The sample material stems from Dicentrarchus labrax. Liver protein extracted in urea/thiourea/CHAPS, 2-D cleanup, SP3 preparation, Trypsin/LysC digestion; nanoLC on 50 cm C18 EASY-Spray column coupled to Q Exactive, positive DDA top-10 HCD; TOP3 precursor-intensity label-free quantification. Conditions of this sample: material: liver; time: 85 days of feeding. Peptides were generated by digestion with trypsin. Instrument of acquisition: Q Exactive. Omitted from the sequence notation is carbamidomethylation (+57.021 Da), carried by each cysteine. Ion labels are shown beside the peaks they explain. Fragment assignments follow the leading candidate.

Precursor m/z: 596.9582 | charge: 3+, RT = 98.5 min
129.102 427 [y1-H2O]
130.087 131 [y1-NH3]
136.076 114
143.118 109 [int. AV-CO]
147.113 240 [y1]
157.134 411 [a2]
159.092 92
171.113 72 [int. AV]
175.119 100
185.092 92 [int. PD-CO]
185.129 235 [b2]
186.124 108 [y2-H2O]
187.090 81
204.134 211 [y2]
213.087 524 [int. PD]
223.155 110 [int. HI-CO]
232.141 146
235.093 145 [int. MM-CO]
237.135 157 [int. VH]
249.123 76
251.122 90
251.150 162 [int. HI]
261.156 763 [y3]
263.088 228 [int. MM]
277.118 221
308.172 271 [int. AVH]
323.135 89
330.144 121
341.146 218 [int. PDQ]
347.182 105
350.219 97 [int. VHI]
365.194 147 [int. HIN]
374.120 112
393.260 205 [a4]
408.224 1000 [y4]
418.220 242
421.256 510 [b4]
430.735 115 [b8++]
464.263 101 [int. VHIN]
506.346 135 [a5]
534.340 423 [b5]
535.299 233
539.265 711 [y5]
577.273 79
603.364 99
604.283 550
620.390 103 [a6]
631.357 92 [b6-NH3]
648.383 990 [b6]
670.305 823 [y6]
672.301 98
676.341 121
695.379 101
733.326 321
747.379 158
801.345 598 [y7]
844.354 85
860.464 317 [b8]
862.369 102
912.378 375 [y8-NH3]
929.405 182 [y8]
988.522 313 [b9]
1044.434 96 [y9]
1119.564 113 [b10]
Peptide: IAVHINPDQMMMFGGK
Match confidence: 0.99
Molecular formula: C78H125N21O21S3 | Calculated mass: 1787.8521 Da | Error: +0.4 ppm | Explained intensity: 77% | Source protein: Macrophage migration inhibitory factor (mif, E1UJ68) | Organism: Dicentrarchus labrax